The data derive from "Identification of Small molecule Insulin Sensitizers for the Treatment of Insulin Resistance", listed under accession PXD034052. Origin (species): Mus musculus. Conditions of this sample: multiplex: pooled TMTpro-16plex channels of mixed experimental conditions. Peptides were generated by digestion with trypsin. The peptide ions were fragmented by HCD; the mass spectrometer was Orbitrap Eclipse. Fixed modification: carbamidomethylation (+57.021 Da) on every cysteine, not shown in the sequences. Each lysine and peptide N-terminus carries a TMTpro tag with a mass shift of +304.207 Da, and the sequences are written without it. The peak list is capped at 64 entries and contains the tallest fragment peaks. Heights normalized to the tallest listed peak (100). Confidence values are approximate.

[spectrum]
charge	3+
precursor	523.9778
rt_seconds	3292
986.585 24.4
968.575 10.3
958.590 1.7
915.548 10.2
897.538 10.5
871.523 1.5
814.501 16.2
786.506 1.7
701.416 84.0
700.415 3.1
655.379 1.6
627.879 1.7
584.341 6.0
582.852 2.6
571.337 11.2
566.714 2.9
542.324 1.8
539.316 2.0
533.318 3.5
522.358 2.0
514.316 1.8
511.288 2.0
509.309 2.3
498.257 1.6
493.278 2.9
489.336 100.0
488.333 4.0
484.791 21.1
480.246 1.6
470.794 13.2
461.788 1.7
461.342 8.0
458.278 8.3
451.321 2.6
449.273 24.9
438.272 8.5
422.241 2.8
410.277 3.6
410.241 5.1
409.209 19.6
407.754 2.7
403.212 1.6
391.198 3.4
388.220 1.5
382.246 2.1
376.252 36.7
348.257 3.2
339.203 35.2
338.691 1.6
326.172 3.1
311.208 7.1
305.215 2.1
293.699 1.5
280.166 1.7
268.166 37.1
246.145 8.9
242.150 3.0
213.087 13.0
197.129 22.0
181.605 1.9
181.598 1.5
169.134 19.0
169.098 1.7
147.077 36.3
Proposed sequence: AIPDLTAPVAAVQ (prob. 99%)
Elemental formula: C65[13C]7H121N15[15N]2O21; Monoisotopic mass: 1568.9098 Da; Explained intensity: 74%; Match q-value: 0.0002; Peptide ends: one end was not made by the enzyme; Stretches of unproven order: P3-D4, P8-V9
Peak labels: y1 at 147.077; internal AP at 169.098; internal PV-CO at 169.134; internal PV at 197.129; internal PD at 213.087; internal VAA at 242.150; y2 at 246.145; internal APV at 268.166; tag ion at 305.215; internal IPD at 326.172; internal APVA at 339.203; a1 at 348.257; b1 at 376.252; y4 at 388.220; internal PVAAV at 438.272; a2 at 461.342; b2 at 489.336; internal PDLTA at 498.257; y6 at 584.341; y7 at 655.379; b4 at 701.416; a5 at 786.506; b5 at 814.501; b6-H2O at 897.538; b6 at 915.548; a7 at 958.590; b7-H2O at 968.575; b7 at 986.585